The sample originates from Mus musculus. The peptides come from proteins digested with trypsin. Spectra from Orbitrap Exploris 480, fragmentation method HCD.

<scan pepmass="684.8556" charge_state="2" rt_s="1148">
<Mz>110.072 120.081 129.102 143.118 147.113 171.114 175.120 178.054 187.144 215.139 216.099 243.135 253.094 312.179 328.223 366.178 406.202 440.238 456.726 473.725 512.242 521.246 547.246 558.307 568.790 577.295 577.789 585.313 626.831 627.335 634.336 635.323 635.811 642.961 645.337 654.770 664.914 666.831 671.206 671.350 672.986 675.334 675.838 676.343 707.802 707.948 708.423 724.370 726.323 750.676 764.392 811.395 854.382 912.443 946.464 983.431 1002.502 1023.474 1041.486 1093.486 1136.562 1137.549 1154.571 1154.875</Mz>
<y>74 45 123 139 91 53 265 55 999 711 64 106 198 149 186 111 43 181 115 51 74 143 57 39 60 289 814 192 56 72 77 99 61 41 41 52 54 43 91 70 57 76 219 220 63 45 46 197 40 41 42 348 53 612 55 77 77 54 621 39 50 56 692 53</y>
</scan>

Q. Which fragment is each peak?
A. 175.12 is y1; 312.18 is y2; 440.24 is y3; 577.30 is y4; 724.37 is y5; 811.40 is y6; 406.20 is y6²⁺; 912.44 is y7; 456.73 is y7²⁺; 1041.49 is y8; 521.25 is y8²⁺; 1154.57 is y9; 577.79 is y9²⁺; 634.34 is y10²⁺; 215.14 is b2; 328.22 is b3; 558.31 is b5; 1023.47 is y8-H2O; 512.24 is y8-H2O²⁺; 1136.56 is y9-H2O; 1137.55 is y9-NH3; 568.79 is y9-H2O²⁺; 627.34 is b6-H2O; 187.14 is a2; 676.34 is precursor-NH3²⁺; 243.14 is internal LE; 110.07 is H immonium; 120.08 is F immonium

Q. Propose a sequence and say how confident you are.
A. TILETSFHQHR (very strong, 99%)

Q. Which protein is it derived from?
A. Cytospin-B (Specc1, Q5SXY1), residues 419 to 429.